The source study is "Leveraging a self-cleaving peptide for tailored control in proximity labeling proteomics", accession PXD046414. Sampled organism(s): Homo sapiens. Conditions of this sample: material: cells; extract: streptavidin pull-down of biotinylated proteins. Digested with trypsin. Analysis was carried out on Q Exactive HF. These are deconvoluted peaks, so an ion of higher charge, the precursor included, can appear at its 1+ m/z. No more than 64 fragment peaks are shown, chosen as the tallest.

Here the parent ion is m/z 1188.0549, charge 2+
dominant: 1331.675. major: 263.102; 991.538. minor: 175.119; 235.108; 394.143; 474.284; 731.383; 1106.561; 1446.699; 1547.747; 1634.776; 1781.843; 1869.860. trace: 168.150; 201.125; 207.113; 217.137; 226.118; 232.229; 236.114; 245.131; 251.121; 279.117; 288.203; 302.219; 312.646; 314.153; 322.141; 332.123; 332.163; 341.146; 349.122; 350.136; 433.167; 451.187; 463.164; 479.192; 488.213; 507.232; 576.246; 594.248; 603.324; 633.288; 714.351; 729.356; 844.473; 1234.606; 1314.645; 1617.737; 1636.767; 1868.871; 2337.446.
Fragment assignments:
- y1+ +R, 175.119
- y2+ +L, 288.203
- y3+ +W, 474.284
- y4+ +E, 603.324
- y5+ +Q, 731.383
- y6+ +I, 844.473
- y7+ +F, 991.538
- y8+ +D, 1106.561
- y9+ +Q, 1234.606
- y10+ +P, 1331.675
- y11+ +D, 1446.699
- y12+ +T, 1547.747
- y13+ +S, 1634.776
- y14+ +F, 1781.843
- y15+ +S, 1868.871
- b2+ +DF, 263.102
- b3+ +M, 394.143
- b4+ +L, 507.232
- y5-NH3+, 714.351
- y10-NH3+, 1314.645
- y13-NH3+, 1617.737
- b5-H2O+, 576.246
- a2+, 235.108
- int LS, 201.125
- int ML-CO, 217.137
- int PQ, 226.118
- int ML, 245.131
- int FM-CO, 251.121
- int FM, 279.117
- int MLS-H2O, 314.153
- int SFS, 322.141
- int MLS, 332.163
- int DPQ, 341.146
- int PQDF, 488.213
- int PQDFIQ, 729.356
- y15+ iso1, 1869.860
Candidate: DFMLSFSTDPQDFIQEWLR
Estimated probability: 99%
Other candidates: none
Elemental formula: C109H155N25O33S | Calculated mass: 2374.0940 Da | Explained intensity: 90% | Bond coverage: 17 of 18 | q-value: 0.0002 | Order not fixed by the main ion series: D1-F2